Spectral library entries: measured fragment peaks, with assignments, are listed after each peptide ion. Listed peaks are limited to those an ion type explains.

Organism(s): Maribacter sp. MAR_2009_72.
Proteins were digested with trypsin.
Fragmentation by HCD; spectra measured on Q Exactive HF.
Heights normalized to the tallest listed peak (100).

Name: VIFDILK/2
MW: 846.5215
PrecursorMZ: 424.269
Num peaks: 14
72.081 38 immonium V
84.081 10 immonium K-NH3
86.097 100 immonium L/I
120.081 16 immonium F
129.102 12 y1-H2O
130.087 6 y1-NH3
147.113 12 y1
185.165 35 a2
213.160 5 b2
260.197 10 y2
373.282 7 y3
376.187 15 int(IFD)
488.304 3 y4
635.374 14 y5
Confidence in the match: 99%

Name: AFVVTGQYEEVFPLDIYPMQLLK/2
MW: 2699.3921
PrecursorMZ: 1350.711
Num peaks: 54
191.118 11 a2
201.124 7 int(VT)
219.113 32 b2
247.144 4 int(FV)
260.198 3 y2
287.135 10 int(TGQ)
293.113 5 int(YE)
300.191 4 int(VVT)
318.182 48 b3
326.172 9 int(PLD)
357.159 19 int(PMQ)
373.280 8 y3
386.203 7 int(VTGQ)
389.254 5 a4
417.250 13 b4
439.257 4 int(PLDI)
450.199 6 int(TGQY)
470.245 15 int(PMQL)
500.286 4 b5-H2O
501.342 6 y4
518.298 9 b5
521.224 5 int(YEEV)
557.315 4 b6-H2O
575.323 5 b6
583.330 10 int(PMQLL)
602.324 7 int(PLDIY)
685.370 4 b7-H2O
703.380 11 b7
712.412 3 y6-NH3
729.433 91 y6
848.433 5 b8-H2O
866.439 9 b8
892.497 35 y7
977.474 6 b9-H2O
995.487 6 b9
1005.585 19 y8
1106.530 7 b10-H2O
1120.604 12 y9
1124.531 14 b10
1205.596 4 b11-H2O
1206.575 4 b11-NH3
1223.593 7 b11
1224.598 7 b11 isotope
1233.680 4 y10
1330.747 77 y11
1331.748 100 y11 isotope
1352.666 4 b12-H2O
1477.817 45 y12
1478.815 74 y12 isotope
1576.884 10 y13
1688.887 4 y14-NH3
1705.918 8 y14
1706.931 16 y14 isotope
1817.941 4 y15-NH3
Confidence in the match: 90%

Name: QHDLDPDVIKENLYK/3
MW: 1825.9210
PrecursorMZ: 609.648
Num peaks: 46
129.102 85 y1-H2O
130.086 33 y1-NH3
136.075 63 immonium Y
147.113 49 y1
185.092 14 int(DP-CO)
201.123 22 int(DL-CO)
213.086 46 int(DP)
229.117 9 int(DL)
248.114 17 b2-H2O
249.097 55 b2-NH3
266.125 10 b2
310.176 25 y2
312.155 29 int(PDV)
357.176 8 int(ENL)
363.140 9 b3-H2O
364.124 41 b3-NH3
397.723 8 y6 2+
402.171 6 b7-H2O 2+
425.240 11 int(PDVI)
454.266 13 y7 2+
476.221 10 b4-H2O
477.209 17 b4-NH3
481.204 10 int(HDLD)
485.273 11 int(IKEN)
503.801 15 y8 2+
537.305 12 y4
561.311 10 y9 2+
566.960 10 y14 3+
591.247 75 b5-H2O
592.235 100 b5-NH3
601.320 7 y10-NH3 2+
603.642 22 parent-H2O 3+
603.972 43 parent-NH3 3+
648.333 13 y5-H2O
666.343 35 y5
781.402 14 y13 2+
794.439 74 y6
803.332 21 b7-H2O
804.317 25 b7-NH3
890.503 6 y7-NH3
903.375 15 b8-NH3
907.522 50 y7
1006.591 15 y8
1015.478 11 b9-H2O
1121.618 14 y9
1218.674 8 y10
Confidence in the match: 99%

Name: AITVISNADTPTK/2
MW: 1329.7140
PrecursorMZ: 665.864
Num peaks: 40
129.102 5 y1-H2O
130.086 2 y1-NH3
147.113 7 y1
157.133 84 a2
173.128 46 int(TV-CO)
183.113 4 int(TV-H2O)
185.128 55 b2
185.165 6 int(VI-CO)
197.129 3 int(IT-H2O)
199.108 2 int(TP)
201.123 36 int(TV)
202.083 2 int(SN)
213.160 3 int(VI)
215.139 2 int(IT)
248.160 5 y2
268.165 66 b3-H2O
286.176 48 b3
296.197 5 int(ITV-H2O)
314.208 7 int(ITV)
327.205 5 y3-H2O
345.213 54 y3
357.248 6 a4
367.234 46 b4-H2O
385.244 24 b4
428.252 3 y4-H2O
446.260 35 y4
473.745 3 y9 2+
480.320 3 b5-H2O
498.324 2 b5
561.287 9 y5
632.326 10 y6
746.364 22 y7
815.388 7 y8-H2O
833.398 100 y8
928.471 6 y9-H2O
929.461 4 y9-NH3
946.482 97 y9
1045.555 23 y10
1128.582 3 y11-H2O
1146.598 39 y11
Confidence in the match: 99%

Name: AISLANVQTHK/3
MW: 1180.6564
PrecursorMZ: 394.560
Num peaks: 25
84.045 6 immonium Q-NH3
84.081 13 immonium K-NH3
86.097 100 immonium L/I
87.055 5 immonium N
110.071 5 immonium H
129.102 9 y1-H2O
130.086 4 y1-NH3
147.113 7 y1
157.133 56 a2
185.128 11 b2
254.148 2 b3-H2O
266.159 2 y2-H2O
272.160 2 b3
284.171 6 y2
385.218 4 y3
399.217 6 y7 2+
495.264 4 y4-H2O
496.252 3 y4-NH3
499.274 4 y9 2+
513.278 6 y4
612.344 6 y5
708.379 2 y6-H2O
709.368 3 y6-NH3
726.386 10 y6
797.422 20 y7
Confidence in the match: 99%

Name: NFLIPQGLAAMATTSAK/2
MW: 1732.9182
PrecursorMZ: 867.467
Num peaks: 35
120.081 2 immonium F
198.123 1 int(PQ-CO)
226.119 5 int(PQ)
234.124 18 a2
245.092 2 b2-NH3
261.159 2 int(FL)
262.119 45 b2
283.140 2 int(PQG)
305.180 2 y3
347.208 8 a3
357.192 6 b3-H2O
358.177 4 b3-NH3
375.203 100 b3
396.225 3 int(IPQG)
406.229 1 y4
467.260 3 int(PQGLA)
488.287 4 b4
507.276 3 y5
538.296 2 int(PQGLAA)
578.316 5 y6
615.313 2 y13-NH3 2+
623.826 10 y13 2+
680.366 2 y14 2+
709.354 5 y7
780.394 6 y8
851.427 7 y9
964.511 2 y10
1021.534 12 y11
1132.573 1 y12-NH3
1149.592 2 y12
1228.643 6 y13-H2O
1229.623 4 y13-NH3
1246.646 88 y13
1359.730 6 y14
1472.816 1 y15
Confidence in the match: 99%